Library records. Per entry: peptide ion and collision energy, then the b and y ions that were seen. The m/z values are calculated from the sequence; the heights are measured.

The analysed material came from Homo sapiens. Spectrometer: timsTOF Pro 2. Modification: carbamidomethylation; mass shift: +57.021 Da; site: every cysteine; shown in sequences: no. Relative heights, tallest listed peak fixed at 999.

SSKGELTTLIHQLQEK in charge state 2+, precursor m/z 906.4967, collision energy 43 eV
303.166	98	b3
360.188	540	b4
404.214	360	y3
489.230	459	b5
517.298	352	y4
602.314	688	b6
645.357	999	y5
703.362	360	b7
782.416	434	y6
804.410	188	b8
895.500	90	y7
1008.584	483	y8
1030.578	180	b10
1109.631	655	y9
1167.637	90	b11
1210.679	197	y10
1295.695	172	b12
1323.763	90	y11
1408.779	279	b13
1452.806	106	y12
1509.827	180	y13
1536.838	385	b14

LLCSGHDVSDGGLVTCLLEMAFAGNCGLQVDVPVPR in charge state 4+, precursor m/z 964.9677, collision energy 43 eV
272.172	546	y2
468.293	343	y4
567.361	273	y5
571.251	453	b11^2+
668.318	180	b6
677.351	999	y12^2+
682.388	421	y6
781.457	195	y7
882.414	78	b8
1311.600	172	b13
1410.668	250	b14

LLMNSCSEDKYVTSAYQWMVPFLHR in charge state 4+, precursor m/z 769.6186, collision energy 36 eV
227.175	350	b2
312.178	335	y2
335.195	999	y5^2+
358.216	401	b3
425.262	299	y3
543.289	314	y8^2+
572.330	365	y4
607.319	518	y9^2+
669.383	999	y5
768.452	73	y6
806.354	387	b7
818.409	80	y13^2+
899.492	168	y7
995.948	73	b17^2+
1013.522	452	y16^2+
1085.571	408	y8
1154.508	642	b19^2+
1178.518	496	b10
1213.630	168	y9
1302.604	190	y21^2+
1341.581	95	b11
1359.626	357	y22^2+
1376.693	306	y10
1440.650	73	b12
1447.730	328	y11

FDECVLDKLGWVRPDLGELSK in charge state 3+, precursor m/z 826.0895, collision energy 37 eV
234.145	999	y2
263.103	250	b2
347.229	83	y3
392.145	566	b3
429.732	316	y8^2+
533.293	408	y5
552.176	83	b4
557.317	200	y10^2+
646.377	191	y6
651.244	92	b5
678.867	558	y12^2+
735.409	466	y13^2+
764.328	674	b6
799.457	733	y14^2+
856.970	375	y15^2+
858.457	408	y8
879.355	92	b7
913.512	183	y16^2+
915.946	575	b15^2+
963.046	475	y17^2+
1000.999	208	b17^2+
1007.450	117	b8
1014.558	100	y9
1043.062	450	y18^2+
1065.520	125	b18^2+
1165.578	92	b20^2+
1363.635	341	b11
1469.811	533	y13

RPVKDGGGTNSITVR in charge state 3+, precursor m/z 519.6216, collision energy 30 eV
274.187	169	y2
327.190	330	b6^2+
353.230	315	b3
375.235	150	y3
481.325	265	b4
488.319	273	y4
535.273	258	b11^2+
575.351	999	y5
596.352	54	b5
653.373	138	b6
689.394	88	y6
700.878	173	y14^2+
767.416	81	b8
790.442	192	y7
868.464	150	b9
904.485	161	y9
961.506	38	y10
982.506	104	b10

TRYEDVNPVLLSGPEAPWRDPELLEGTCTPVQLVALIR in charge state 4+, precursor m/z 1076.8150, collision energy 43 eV
288.203	599	y2
537.764	363	b9^2+
571.393	381	y5
594.306	908	b10^2+
635.371	999	y11^2+
650.848	182	b11^2+
684.477	418	y6
685.895	799	y12^2+
812.535	454	y7
835.469	854	y15^2+
878.400	200	b7
1008.656	908	y9
1074.521	400	b9
1091.058	799	b19^2+
1269.735	509	y11
1318.161	926	b23^2+
1374.703	781	b24^2+
1439.224	182	b25^2+

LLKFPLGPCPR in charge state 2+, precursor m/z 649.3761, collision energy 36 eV
272.172	782	y2
432.202	416	y3
502.339	716	b4
529.255	166	y4
586.277	966	y5
699.361	383	y6
769.497	849	b7
796.413	999	y7
943.482	733	y8
1071.577	400	y9